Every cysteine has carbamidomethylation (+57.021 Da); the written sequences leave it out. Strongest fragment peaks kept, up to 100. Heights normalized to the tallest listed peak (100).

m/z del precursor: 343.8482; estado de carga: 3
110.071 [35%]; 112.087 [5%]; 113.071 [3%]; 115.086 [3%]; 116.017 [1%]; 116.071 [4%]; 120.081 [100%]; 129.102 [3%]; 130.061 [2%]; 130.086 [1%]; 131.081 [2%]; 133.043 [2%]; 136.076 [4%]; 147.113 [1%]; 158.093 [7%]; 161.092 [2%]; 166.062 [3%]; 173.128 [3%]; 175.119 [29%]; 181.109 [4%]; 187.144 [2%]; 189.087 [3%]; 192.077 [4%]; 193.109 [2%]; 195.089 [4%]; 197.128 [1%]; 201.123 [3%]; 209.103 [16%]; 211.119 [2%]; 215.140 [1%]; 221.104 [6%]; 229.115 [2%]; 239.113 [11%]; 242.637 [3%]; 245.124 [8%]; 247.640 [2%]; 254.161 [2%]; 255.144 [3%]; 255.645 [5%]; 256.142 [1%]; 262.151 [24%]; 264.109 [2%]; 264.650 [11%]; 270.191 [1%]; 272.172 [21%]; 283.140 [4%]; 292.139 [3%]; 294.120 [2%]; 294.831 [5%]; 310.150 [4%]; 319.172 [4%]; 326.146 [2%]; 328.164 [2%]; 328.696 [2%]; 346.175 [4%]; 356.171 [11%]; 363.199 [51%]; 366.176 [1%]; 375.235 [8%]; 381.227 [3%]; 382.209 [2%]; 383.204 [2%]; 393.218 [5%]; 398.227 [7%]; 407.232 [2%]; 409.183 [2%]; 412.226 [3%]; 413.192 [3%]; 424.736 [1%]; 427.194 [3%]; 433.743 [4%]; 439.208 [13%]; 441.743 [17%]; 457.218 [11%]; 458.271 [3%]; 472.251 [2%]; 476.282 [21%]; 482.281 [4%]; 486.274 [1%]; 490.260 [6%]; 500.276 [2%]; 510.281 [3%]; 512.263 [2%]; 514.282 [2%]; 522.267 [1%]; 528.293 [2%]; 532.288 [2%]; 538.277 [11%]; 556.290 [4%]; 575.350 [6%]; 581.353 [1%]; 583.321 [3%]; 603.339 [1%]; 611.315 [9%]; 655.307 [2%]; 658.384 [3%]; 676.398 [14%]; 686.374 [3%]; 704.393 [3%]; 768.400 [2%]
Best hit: STHTLDLSR
Estimated confidence: 99%
PTMs: none
Precursor error: -2.2 ppm
Intensity explained: 22%
Backbone bonds with an ion: 7 of 8
Source protein: Galectin-3-binding protein (LGALS3BP, Q08380)
Species: Homo sapiens
Fragment assignments: 110.071: imm(H); 112.087: imm(R-NH3); 158.093: y1-NH3; 161.092: a2; 175.119: y1; 189.087: b2; 245.124: y2-NH3; 262.151: y2; 326.146: b3; 375.235: y3; 409.183: b4-H2O; 412.226: y7-H2O^2+; 427.194: b4; 472.251: y4-H2O; 490.260: y4; 522.267: b5-H2O; 655.307: b6; 704.393: y6
Looks chimeric with: FAHTVITSR [z=3] - 356.171: b3; 363.199: y3; 457.218: b4; 476.282: y4; 556.290: b5; 575.350: y5; 676.398: y6

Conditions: Organism of origin: Homo sapiens. Sample details: strain: U2OS; material: cells; genotype: TMEM55B wild type-GFP expression (adenovirus); extract: GFP pull-down, gel band, chymotrypsin digest. The fragmentation method was HCD, and the measurements were made on Orbitrap Fusion Lumos.